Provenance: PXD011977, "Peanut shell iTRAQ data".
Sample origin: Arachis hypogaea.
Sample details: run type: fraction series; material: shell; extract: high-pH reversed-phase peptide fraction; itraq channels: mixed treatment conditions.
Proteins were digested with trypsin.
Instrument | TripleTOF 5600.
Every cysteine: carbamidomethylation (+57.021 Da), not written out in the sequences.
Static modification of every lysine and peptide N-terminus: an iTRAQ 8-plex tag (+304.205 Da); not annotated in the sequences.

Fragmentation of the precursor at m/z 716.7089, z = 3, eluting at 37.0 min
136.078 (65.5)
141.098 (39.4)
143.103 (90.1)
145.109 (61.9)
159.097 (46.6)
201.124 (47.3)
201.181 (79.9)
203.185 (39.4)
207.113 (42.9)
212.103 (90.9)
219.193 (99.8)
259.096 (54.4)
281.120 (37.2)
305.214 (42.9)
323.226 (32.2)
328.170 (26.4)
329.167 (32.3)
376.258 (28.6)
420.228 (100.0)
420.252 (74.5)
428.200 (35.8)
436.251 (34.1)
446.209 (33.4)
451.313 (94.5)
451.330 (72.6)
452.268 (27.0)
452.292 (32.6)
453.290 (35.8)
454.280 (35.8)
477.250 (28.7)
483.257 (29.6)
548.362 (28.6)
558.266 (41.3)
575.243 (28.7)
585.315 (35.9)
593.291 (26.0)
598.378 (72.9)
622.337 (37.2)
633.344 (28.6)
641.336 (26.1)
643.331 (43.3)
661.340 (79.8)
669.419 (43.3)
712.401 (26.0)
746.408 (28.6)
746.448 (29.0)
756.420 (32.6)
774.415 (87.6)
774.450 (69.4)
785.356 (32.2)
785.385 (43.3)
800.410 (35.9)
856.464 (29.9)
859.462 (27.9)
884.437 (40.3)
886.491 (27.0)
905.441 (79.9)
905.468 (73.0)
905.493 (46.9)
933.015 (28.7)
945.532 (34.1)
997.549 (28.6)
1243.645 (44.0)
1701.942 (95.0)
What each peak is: y1+ +K at 451.313, y2+ +F at 598.378, y3+ +A at 669.419, y5+ +FE at 945.532, y9+ at 1243.645, y9++ at 622.337, b1+ +N(deam) at 420.228, b2+ +G at 477.250, b4+ +PS at 661.340, b5+ +L at 774.415, b6+ +M at 905.468, b4-H2O+ at 643.331, b5-H2O+ at 756.420, a4+ at 633.344, internal PGG at 212.103, internal PGGSFE at 575.243
ID: N(deam)GPSLMPGGSFEAFK (prob. 99%)
Modifications: deamidation on N1
Monoisotopic mass: 2147.1183 Da
Share of listed intensity explained: 30%
Cleavages seen: 9 of 14
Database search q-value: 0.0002
Neutral mass: 2147.105 Da